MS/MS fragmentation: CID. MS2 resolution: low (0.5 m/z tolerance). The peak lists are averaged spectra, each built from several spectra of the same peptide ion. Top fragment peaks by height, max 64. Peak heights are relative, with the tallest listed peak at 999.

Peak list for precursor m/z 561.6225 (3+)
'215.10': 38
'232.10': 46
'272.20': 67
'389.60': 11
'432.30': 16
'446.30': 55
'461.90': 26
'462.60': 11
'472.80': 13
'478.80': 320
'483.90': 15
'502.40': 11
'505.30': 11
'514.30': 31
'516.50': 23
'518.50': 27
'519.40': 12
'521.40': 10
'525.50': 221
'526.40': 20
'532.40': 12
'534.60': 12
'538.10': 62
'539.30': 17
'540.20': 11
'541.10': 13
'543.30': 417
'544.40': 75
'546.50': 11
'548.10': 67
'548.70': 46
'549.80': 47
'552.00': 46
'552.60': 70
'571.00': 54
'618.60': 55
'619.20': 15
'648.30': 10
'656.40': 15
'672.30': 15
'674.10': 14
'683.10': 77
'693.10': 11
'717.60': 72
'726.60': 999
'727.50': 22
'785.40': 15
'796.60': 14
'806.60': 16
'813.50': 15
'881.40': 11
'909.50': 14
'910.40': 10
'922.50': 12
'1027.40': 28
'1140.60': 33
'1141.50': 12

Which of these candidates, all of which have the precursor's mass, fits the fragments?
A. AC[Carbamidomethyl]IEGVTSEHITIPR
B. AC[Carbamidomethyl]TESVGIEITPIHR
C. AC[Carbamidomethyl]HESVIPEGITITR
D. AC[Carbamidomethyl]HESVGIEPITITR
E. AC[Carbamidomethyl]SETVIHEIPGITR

Option E. Per candidate, the matched b and y ions number 4 for A, 7 for B, 7 for C, 7 for D and 21 for E.

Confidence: secure, 99%
Fragment matches:
446.30  y4
543.30  y5
272.20  y5++
922.50  y8
461.90  y8++
518.50  y9++
618.60  y11++
683.10  y12++
726.60  y13++
232.10  b2
1027.40  b9
514.30  b9++
1140.60  b10
571.00  b10++
525.50  y5-H2O
478.80  y13-H2O+++
526.40  y5-H2O M+1
544.40  y5 M+1
1141.50  b10 M+1